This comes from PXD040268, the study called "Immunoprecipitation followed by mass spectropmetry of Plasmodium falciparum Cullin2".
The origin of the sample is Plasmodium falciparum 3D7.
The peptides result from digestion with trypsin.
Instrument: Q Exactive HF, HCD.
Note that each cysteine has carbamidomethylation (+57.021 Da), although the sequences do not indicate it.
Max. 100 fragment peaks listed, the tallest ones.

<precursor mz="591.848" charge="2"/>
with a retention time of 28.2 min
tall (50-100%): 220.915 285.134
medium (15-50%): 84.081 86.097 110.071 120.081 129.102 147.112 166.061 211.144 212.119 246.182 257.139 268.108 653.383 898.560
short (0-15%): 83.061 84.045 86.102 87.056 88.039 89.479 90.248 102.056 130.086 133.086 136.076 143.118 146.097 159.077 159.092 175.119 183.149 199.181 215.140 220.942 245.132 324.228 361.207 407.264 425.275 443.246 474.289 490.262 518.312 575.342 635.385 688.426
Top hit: FHPLLTLDVK
How sure: 99%
Alternative assignments: none
Mods: none | Calculated monoisotopic mass: 1181.6808 Da | Share of listed intensity explained: 66% | Backbone bonds with an ion: 8 of 9 | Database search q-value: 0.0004 | Protein match: Exported lipase 2 (PF3D7_1001600, Q8IK20) | Neutral mass: 1181.681 Da | Specificity: one end was not made by the enzyme
Peak identities: {"84.081": "imm(K-NH3)", "86.097": "imm(L/I)", "88.039": "imm(D)", "110.071": "imm(H)", "120.081": "imm(F)", "129.102": "y1-H2O", "130.086": "y1-NH3", "147.112": "y1", "183.149": "PL-CO internal", "211.144": "PL internal", "215.140": "LT internal", "246.182": "y2", "257.139": "a2", "285.134": "b2", "324.228": "PLL internal", "361.207": "y3", "425.275": "PLLT internal", "443.246": "LTLD internal", "474.289": "y4", "518.312": "y9++", "575.342": "y5", "653.383": "PLLTLD internal", "688.426": "y6", "898.560": "y8"}